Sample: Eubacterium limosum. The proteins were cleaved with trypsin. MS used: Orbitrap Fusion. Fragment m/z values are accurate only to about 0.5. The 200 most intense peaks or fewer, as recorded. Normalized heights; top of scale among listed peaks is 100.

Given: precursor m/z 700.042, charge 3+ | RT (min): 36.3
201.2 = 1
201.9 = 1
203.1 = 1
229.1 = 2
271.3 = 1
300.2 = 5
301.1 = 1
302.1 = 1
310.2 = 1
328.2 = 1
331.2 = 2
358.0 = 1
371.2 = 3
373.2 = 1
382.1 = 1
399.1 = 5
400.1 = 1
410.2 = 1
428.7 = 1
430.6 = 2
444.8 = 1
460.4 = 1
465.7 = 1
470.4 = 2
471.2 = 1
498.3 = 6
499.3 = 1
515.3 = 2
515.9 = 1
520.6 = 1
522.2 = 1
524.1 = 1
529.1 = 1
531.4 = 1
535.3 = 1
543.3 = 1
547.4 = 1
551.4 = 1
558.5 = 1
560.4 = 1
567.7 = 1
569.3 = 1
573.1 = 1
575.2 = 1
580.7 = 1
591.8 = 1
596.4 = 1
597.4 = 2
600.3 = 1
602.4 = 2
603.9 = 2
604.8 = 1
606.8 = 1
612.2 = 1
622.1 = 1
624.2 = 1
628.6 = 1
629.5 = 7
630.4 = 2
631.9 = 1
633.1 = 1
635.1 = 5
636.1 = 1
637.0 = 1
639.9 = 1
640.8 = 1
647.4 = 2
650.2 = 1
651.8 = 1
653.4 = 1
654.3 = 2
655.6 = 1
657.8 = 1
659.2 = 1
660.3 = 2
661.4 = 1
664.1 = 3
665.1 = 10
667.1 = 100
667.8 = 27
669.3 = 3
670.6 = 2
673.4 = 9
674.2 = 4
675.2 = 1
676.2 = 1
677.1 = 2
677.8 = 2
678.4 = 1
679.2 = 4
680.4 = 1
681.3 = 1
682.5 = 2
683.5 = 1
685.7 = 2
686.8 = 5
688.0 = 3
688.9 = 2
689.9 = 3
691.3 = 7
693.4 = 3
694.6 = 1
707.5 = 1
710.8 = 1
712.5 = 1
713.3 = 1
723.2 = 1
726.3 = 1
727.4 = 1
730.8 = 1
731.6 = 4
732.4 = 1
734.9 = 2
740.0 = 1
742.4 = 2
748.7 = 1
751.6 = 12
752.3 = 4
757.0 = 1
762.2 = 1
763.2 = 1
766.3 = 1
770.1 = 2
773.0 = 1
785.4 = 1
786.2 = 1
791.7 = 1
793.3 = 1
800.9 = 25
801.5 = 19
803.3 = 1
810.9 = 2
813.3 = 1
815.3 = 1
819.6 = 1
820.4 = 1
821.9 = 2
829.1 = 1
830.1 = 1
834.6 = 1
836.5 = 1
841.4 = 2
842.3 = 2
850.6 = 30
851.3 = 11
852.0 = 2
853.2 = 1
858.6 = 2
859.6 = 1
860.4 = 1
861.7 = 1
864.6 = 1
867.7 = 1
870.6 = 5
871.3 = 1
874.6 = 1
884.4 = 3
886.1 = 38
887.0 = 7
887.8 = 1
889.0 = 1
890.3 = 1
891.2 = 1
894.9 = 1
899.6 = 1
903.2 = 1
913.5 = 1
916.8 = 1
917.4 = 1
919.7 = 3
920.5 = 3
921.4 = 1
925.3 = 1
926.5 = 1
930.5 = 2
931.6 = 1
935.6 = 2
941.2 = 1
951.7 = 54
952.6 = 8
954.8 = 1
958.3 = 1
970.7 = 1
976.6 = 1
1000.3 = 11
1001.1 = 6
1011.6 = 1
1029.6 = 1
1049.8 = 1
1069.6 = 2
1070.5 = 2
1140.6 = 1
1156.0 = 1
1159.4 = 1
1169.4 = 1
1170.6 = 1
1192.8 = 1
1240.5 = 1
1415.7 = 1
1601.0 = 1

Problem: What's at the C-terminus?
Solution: K = lysine.

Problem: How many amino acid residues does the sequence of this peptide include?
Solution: The peptide has 20 residues.

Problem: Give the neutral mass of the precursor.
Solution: The neutral mass is 2097.104 Da, from (m/z − 1.00728) × 3.

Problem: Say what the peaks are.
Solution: 667.1 -> y19³⁺; 951.7 -> y18²⁺; 886.1 -> y17²⁺; 850.6 -> y16²⁺; 800.9 -> y15²⁺; 751.6 -> y14²⁺; 1000.3 -> y19²⁺; 629.5 -> y12²⁺; 498.3 -> b5; 399.1 -> b4; 686.8 -> y13²⁺; 300.2 -> a3; 731.6 -> y7; 371.2 -> a4; 884.4 -> b17²⁺; 930.5 -> y9; 742.4 -> y14-H2O²⁺; 732.4 -> y7 13C; 499.3 -> b5 13C; 400.1 -> b4 13C; 931.6 -> y9 13C

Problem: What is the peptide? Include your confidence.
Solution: VPMAVVEDVEVAKEAAEAIK
P(correct): 99%

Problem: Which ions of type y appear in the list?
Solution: y7, y9, y12, y13, y14, y15, y16, y17, y18 and y19.

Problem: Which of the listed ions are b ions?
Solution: b4, b5 and b17.

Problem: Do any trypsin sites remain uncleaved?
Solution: 1 missed, following K13.

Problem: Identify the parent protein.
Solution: Acetyl-CoA decarbonylase/synthase complex subunit gamma (acsC, A0AAC9W2C6), residues 155 to 174; number of other genes with the same peptide: 1.